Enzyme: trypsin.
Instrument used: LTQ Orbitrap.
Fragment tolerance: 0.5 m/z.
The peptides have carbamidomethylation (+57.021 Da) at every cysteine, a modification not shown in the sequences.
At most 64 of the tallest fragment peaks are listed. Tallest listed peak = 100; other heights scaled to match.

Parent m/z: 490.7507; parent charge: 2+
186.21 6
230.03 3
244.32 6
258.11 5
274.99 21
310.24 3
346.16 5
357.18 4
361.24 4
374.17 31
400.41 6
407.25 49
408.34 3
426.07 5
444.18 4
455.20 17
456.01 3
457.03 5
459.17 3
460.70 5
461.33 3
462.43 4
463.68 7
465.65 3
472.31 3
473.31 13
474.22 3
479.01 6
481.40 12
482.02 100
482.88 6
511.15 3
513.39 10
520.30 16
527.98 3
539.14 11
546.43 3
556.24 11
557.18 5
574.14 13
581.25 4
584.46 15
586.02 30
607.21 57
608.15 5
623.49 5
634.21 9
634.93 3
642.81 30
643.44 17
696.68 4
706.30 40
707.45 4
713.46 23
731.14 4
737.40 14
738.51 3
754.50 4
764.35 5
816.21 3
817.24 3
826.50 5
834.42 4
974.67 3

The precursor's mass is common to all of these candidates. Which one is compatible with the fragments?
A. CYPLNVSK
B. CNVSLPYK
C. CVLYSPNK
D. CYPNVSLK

B, which is CNVSLPYK.

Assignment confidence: near certain
Marked peaks: 258.11 b2-NH3+, 274.99 b2+, 310.24 y2+, 346.16 a3+, 357.18 b3-NH3+, 374.17 b3+, 407.25 y3+, 408.34 y3+ iso1, 482.02 prec-H2O++, 520.30 y4+, 556.24 b5-H2O+, 574.14 b5+, 607.21 y5+, 608.15 y5+ iso1, 706.30 y6+, 707.45 y6+ iso1, 816.21 b7-H2O+, 834.42 b7+